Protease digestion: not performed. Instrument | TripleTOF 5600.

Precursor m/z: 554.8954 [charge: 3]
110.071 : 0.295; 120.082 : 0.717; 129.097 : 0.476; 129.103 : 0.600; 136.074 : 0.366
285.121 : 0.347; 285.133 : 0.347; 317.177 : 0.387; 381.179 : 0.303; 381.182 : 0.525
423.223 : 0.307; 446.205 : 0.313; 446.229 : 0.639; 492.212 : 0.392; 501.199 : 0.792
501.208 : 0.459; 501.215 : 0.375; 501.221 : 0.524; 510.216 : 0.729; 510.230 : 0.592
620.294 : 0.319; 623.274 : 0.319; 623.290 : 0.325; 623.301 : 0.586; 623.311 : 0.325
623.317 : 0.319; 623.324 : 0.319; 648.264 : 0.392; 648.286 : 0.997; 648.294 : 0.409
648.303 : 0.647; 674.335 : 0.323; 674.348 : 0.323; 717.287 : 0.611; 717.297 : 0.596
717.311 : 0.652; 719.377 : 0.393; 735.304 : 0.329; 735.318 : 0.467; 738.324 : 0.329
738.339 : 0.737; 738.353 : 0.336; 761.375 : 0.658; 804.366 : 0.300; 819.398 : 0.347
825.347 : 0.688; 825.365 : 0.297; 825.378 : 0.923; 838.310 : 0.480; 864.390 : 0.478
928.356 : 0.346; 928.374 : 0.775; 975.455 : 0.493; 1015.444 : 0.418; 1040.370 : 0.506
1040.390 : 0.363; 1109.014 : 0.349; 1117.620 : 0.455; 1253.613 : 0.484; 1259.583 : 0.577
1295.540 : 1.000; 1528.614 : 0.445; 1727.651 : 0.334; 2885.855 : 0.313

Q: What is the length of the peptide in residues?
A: It has 14 residues.

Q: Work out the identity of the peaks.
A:
381.179	y3
510.216	y4
623.311	y5
738.339	y6
825.365	y7
928.374	y8
285.133	b2
501.208	b4
648.286	b5
735.304	b6
838.310	b7
1040.370	b9
129.103	y1-H2O
317.177	y3-CH4SO
446.229	y4-CH4SO
492.212	y4-H2O
674.335	y6-CH4SO
761.375	y7-CH4SO
717.297	b6-H2O
110.071	imm. H
120.082	imm. F

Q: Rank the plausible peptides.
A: HFSEFSCSDLESM(ox)K
Match confidence: 99%